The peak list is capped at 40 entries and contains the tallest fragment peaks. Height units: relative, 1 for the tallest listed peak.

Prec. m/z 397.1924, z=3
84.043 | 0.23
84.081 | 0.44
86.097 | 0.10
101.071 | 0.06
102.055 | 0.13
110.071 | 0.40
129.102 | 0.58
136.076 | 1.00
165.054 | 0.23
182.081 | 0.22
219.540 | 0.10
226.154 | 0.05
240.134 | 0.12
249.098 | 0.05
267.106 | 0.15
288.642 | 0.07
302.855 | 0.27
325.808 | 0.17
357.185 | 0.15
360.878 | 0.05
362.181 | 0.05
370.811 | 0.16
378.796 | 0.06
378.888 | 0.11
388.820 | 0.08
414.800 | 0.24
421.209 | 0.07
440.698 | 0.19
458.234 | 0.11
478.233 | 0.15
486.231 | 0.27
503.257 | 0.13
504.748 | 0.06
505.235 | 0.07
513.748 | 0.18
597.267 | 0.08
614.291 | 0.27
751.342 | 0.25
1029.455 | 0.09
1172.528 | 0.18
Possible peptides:
#1 RAEEQHEKY (confident, 99%)
Modified residues: none
Elemental formula: C50H76N16O18
Calculated monoisotopic mass: 1188.5523 Da
Precursor error: +2.5 ppm
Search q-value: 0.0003
Protein match: Complement C1q tumor necrosis factor-related protein 1 (C1QTNF1, Q9BXJ1)
Protein positions: 52-60
Peak identities: 136.08 (Imm-Y); 84.08 (Imm-K-17); 110.07 (Imm-H); 486.23 (b(4)); 614.29 (b(5)); 751.34 (b(6)); 84.04 (Imm-E-18); 182.08 (y(1)); 440.70 (b(7)^2+); 267.11 (int(HE)); 357.19 (b(3)); 102.06 (Imm-E); 458.23 (a(4)); 597.27 (b(5)-17); 288.64 (y(4)^2+); 421.21 (y(3)-18); 504.75 (b(8)^2+); 101.07 (Imm-Q); 249.10 (int(HE-18))

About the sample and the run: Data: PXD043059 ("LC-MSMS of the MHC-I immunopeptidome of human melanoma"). The sample was taken from Homo sapiens. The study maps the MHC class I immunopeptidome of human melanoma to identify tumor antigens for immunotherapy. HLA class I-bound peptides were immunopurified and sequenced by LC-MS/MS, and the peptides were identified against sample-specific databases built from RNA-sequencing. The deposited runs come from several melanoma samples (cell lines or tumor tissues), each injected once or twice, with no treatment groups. No protease was added before measurement. Mass spectrometer: orbitrap.